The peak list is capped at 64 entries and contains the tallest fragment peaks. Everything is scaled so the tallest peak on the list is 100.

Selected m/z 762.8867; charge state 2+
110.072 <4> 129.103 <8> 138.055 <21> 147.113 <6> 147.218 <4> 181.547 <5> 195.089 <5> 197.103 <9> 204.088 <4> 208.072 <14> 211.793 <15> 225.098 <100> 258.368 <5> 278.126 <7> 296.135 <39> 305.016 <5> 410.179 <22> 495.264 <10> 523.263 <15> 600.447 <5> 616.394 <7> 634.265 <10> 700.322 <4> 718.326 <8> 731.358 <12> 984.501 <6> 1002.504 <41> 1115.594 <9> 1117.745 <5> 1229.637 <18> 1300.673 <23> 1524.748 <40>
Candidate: SHANIGTIGHVD[Dehydrated]HGK - 35%
Observed mass: 1523.759 Da
Peaks accounted for:
225.10: b2
1002.50: y10
296.14: b3
1300.67: y13
410.18: b4
1229.64: y12
523.26: b5
731.36: y7
495.26: a5
197.10: a2
1115.59: y11
129.10: y1-H2O
278.13: b3-H2O
984.50: y10-H2O
147.11: y1
195.09: internal-GH
110.07: imm(H)

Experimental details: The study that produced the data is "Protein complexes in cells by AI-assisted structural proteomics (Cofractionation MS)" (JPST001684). organism=Bacillus subtilis subsp. subtilis str. 168. Sample conditions: strain: 168. Protein digestion was performed with trypsin. Instrument: Q Exactive.